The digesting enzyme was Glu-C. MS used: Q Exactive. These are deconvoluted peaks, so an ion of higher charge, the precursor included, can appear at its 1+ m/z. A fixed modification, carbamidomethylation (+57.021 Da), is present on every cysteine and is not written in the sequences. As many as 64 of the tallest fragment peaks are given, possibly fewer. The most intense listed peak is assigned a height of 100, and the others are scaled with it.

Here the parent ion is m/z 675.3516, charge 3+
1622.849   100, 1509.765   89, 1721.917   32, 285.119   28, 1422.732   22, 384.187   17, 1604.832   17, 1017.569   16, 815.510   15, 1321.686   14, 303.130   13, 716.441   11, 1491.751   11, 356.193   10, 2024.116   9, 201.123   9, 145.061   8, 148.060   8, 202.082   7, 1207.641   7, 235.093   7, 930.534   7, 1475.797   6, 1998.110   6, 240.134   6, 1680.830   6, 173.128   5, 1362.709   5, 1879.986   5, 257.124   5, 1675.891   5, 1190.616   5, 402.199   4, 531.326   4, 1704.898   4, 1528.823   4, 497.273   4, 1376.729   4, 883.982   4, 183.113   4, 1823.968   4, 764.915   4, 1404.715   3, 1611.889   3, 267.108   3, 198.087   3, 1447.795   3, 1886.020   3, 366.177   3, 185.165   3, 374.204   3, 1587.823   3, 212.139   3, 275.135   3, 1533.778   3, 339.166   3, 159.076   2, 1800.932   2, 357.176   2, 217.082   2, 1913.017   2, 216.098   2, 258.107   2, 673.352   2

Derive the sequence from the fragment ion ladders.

Neutral precursor mass: 2023.033 Da, from m/z 675.3516 at charge 3+.

y series, C-terminal residue first, counted from water plus a proton (19.018):
y1 148.060: +129.042 = E
y(n) 531.326: +383.266 = an open gap
y(n) 716.441: +185.115 = a gap (could be G + K, in either order)
y(n) 815.510: +99.069 = V
y(n) 930.534: +115.024 = D
y(n) 1017.569: +87.035 = S
y(n) 1207.641: +190.072 = W(+3.99)
y(n) 1321.686: +114.045 = N
y(n) 1422.732: +101.046 = T
y(n) 1509.765: +87.033 = S
y(n) 1622.849: +113.084 = L/I
y(n) 1721.917: +99.068 = V
y(n) 1879.986: +158.069 = a gap (could be A + S, or G + T, in either order)
Spacing between the final y ion and MH+: 144.05 = a gap (could be G + S, in either order)

Series: b; read from: N-terminus; start: a proton (1.007):
b2 145.061: +144.054 = a gap (could be G + S, in either order)
b3 202.082: +57.021 = G
b4 303.130: +101.048 = T
b5 402.199: +99.069 = V

What the steps support is <144.054>GTVLSTNW(kyn)SDV<185.115><383.266>E; they leave the rest open. Any L could be I.

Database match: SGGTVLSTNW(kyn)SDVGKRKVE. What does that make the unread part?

144.054 = SG (calculated 144.053)
185.115 = GK (calculated 185.116)
383.266 = RKV (calculated 383.264)
The peptide's calculated mass is 2023.033 Da.

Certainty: good, 90%
Labelled peaks: 145.061 b(2)+, 148.060 y(1)+, 159.076 int. GT, 173.128 int. TV-CO, 183.113 int. TV-H2O, 198.087 int. TN-H2O, 201.123 int. TV, 202.082 b(3)+, 216.098 int. TN, 275.135 a(4)+, 285.119 b(4)-H2O+, 303.130 b(4)+, 374.204 a(5)+, 384.187 b(5)-H2O+, 402.199 b(5)+, 497.273 b(6)-H2O+, 531.326 y(4)+, 716.441 y(6)+, 815.510 y(7)+, 930.534 y(8)+, 1017.569 y(9)+, 1190.616 y(10)-NH3+, 1207.641 y(10)+, 1321.686 y(11)+, 1404.715 y(12)-H2O+, 1422.732 y(12)+, 1491.751 y(13)-H2O+, 1509.765 y(13)+, 1604.832 y(14)-H2O+, 1622.849 y(14)+, 1704.898 y(15)-NH3+, 1721.917 y(15)+, 1879.986 y(17)+